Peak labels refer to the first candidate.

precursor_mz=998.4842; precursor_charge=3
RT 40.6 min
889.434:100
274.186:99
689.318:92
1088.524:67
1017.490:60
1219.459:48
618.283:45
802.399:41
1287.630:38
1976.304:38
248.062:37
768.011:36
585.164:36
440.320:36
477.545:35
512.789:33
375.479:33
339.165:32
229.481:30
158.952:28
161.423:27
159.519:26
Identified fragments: 274.186 [y2], 618.283 [y5], 689.318 [y6], 802.399 [y7], 889.434 [y8], 1017.490 [y9], 1088.524 [y10], 1287.630 [y12]
Putative peptide: STNPNEAVAHANGASTLAAQAQSLANDDVR
Match probability: 0.90
PTMs: none | Formula: C121H197N41O48 | Share of listed intensity explained: 53% | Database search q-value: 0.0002 | Protein match: Conserved transmembrane protein (MSMEI_4373, I7G5A6) | Residues: 567-596 | Organism: Mycolicibacterium smegmatis | Order taken from the database: S1-A18, A19-Q20, N26-D28, V29-R30

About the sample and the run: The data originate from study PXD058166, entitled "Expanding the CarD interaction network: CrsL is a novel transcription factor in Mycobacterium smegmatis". Taxon: Mycolicibacterium smegmatis. Sample details: material: cells; genotype: wild type (untagged); time: stationary phase (24 h); medium: Middlebrook 7H9 with 0.2% glycerol and 0.05% Tween 80; extract: anti-FLAG immunoprecipitation eluate. Protease used: trypsin. The measurements used Orbitrap Fusion Lumos as the mass spectrometer and HCD for fragmentation.